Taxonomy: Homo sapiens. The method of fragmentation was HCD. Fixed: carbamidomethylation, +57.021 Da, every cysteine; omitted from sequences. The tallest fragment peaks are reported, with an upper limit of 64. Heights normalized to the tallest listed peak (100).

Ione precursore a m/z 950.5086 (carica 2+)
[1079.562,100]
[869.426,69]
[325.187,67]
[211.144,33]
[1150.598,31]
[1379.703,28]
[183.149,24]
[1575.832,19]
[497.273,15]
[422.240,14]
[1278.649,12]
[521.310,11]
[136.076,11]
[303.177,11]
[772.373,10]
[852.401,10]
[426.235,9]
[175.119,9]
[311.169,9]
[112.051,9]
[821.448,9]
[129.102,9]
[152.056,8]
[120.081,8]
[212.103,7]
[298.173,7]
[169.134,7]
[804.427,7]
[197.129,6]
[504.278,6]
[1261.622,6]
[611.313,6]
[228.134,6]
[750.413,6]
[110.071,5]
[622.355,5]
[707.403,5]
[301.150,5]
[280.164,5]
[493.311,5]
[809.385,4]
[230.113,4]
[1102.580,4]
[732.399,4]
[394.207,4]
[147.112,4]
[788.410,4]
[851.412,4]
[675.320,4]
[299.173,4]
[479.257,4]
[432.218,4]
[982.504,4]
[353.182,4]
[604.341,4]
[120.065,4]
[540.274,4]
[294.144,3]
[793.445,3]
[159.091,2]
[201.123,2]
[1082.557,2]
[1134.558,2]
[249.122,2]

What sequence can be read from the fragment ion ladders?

Precursor (2+) at m/z 950.5086: neutral mass 1899.003 Da.

y series read C-terminus first; origin at water plus a proton (19.018):
y1 175.119: +156.101 = R
y2 303.177: +128.058 = Q
y3 432.218: +129.041 = E
y5 675.320: +243.102 = possibly D + K, or D + Q, or E + N, or G + W (order not shown)
y6 772.373: +97.053 = P
y7 869.426: +97.053 = P
y8 982.504: +113.078 = L/I
y9 1079.562: +97.058 = P
y10 1150.598: +71.036 = A
y11 1278.649: +128.051 = Q
y12 1379.703: +101.054 = T
y14 1575.832: +196.129 = possibly P + V (order not shown)
The whole peptide (MH+) lies 324.18 above the last y ion, matching a gap, not read here

The b ladder begins at 1.007 (a proton) and is read from the N-terminus:
b2 211.144: +210.137 = possibly L/I + P (order not shown)
b3 325.187: +114.043 = N
b4 422.240: +97.053 = P
b5 521.310: +99.070 = V
b6 622.355: +101.045 = T
b7 750.413: +128.058 = Q
b8 821.448: +71.035 = A

These singly charged ions give only part of the sequence: [gap 210.137]NPVTQAPLPP[gap 243.102]EQR. L stands for leucine or isoleucine, which have the same mass.

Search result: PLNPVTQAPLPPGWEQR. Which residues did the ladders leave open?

The gap of 210.137 is PL, calculated 210.137.
The gap of 243.102 is GW, calculated 243.101.
The whole peptide comes to 1899.000 Da, against 1899.003 measured.

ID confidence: 0.99
Marked peaks:
159.091 imm(W)
169.134 internal-PV-CO
175.119 y1
183.149 a2
197.129 internal-PV
201.123 internal-VT
211.144 b2
212.103 internal-NP
228.134 internal-LN
230.113 internal-TQ
280.164 internal-PVT-H2O
298.173 internal-PVT
301.150 internal-TQA
303.177 y2
311.169 internal-NPV
325.187 b3
422.240 b4
426.235 internal-PVTQ
432.218 y3
493.311 a5
497.273 internal-PVTQA
504.278 b5-NH3
521.310 b5
604.341 b6-H2O
622.355 b6
675.320 y5
732.399 b7-H2O
750.413 b7
772.373 y6
788.410 y14++
804.427 b8-NH3
821.448 b8
851.412 y7-H2O
852.401 y7-NH3
869.426 y7
982.504 y8
1079.562 y9
1150.598 y10
1261.622 y11-NH3
1278.649 y11
1379.703 y12
1575.832 y14